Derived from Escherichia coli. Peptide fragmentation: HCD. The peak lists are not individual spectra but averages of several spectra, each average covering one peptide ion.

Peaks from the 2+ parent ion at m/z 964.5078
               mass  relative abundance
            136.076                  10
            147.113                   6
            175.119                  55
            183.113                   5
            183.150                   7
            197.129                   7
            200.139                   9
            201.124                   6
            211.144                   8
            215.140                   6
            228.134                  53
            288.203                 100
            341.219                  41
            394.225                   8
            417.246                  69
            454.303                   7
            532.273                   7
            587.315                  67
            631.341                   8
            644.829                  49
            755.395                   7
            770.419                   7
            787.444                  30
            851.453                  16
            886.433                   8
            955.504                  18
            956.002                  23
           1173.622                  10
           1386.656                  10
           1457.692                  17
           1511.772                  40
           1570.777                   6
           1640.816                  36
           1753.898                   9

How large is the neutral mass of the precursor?
It is 1927.001 Da, since (m/z − 1.00728) × 2 gives that value.

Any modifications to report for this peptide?
No, none.

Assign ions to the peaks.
{"y1": 175.12, "y2": 288.20, "y3": 417.25, "y4": 532.27, "y5": 631.34, "y6": 787.44, "y10": 1173.62, "y10++": 587.32, "y11++": 644.83, "b2": 228.13, "b3": 341.22, "b4": 454.30, "b7": 755.40, "b9": 955.50, "b14": 1511.77, "b15": 1640.82, "b16": 1753.90, "y6-NH3": 770.42, "y12-NH3": 1386.66, "y13-NH3": 1457.69, "y14-NH3": 1570.78, "a2": 200.14, "parent-NH3++": 956.00, "internal SL-H2O": 183.11, "internal SL": 201.12}

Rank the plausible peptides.
LNLLADDSLADRVDEIR (almost certain)